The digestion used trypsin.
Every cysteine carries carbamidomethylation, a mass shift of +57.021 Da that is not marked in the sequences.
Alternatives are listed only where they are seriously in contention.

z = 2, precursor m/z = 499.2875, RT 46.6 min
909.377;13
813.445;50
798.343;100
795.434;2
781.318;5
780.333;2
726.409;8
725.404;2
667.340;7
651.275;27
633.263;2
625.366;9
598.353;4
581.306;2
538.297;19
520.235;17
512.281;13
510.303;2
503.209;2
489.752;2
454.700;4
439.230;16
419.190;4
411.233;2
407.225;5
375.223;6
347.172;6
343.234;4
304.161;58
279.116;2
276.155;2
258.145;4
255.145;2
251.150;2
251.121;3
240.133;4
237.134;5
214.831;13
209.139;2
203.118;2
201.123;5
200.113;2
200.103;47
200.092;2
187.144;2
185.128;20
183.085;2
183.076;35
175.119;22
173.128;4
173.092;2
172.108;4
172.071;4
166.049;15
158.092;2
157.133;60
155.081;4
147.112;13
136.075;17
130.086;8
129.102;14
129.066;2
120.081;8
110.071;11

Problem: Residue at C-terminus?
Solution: K (lysine).

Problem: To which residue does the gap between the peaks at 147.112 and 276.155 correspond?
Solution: The spacing of 129.043 matches glutamate (E), whose residue mass is 129.043.

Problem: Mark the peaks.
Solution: y1 (147.11), y2 (276.16), y3 (375.22), y4 (512.28), y5 (625.37), y6 (726.41), y7 (813.45), y7^2 (407.23), b2 (185.13), y1-18 (129.10), y1-17 (130.09), y2-18 (258.15), y7-18 (795.43), a2 (157.13), internal STLH (439.23), imm H (110.07)

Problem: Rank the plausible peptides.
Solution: ALSTLHVEK, confident

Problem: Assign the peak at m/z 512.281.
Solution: m/z 512.281 is due to y4, that is, the last 4 residues (HVEK), charge 1+.

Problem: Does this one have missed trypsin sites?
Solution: There are none.